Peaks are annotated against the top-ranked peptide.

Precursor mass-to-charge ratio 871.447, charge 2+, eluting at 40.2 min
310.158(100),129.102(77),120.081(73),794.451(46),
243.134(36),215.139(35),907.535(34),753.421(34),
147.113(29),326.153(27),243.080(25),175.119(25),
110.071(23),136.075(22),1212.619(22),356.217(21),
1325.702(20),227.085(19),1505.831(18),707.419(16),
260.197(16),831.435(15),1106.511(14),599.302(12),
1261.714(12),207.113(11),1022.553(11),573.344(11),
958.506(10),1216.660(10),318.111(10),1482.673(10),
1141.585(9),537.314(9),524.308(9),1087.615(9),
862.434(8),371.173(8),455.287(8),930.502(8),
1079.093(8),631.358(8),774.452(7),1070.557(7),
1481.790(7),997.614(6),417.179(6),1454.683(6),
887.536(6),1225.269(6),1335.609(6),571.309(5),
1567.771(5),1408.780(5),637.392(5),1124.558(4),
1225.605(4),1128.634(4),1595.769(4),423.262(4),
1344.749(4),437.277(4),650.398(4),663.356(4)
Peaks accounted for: y(1)-H2O (129.102) | F immonium (120.081) | y(1) (147.113) | b(2)-H2O (243.080) | y(11) (1212.619) | y(12) (1325.702) | y(2) (260.197) | b(3) (318.111) | b(14) (1482.673) | y(10) (1141.585) | parent-H2O²⁺ (862.434) | y(14) (1481.790) | b(4) (417.179) | a(14) (1454.683) | b(13) (1335.609) | a(15) (1567.771) | y(10)-NH3 (1124.558) | b(15) (1595.769) | y(12)²⁺ (663.356)
What it could be:
1. EMGVIAAMRDGFGFIK (0.90)
Intensity explained: 33%
Bond coverage: 8 of 15
Protein: Cold shock domain-containing protein E1 (CSDE1, O75534)
Position in protein: 349-364
Taxon: Homo sapiens
Residues the ladder does not order: E1-M2, A7-G13

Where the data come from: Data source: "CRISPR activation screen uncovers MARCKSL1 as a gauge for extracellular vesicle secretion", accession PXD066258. Source species: Homo sapiens. The protease here was trypsin. Fragmentation was carried out by HCD.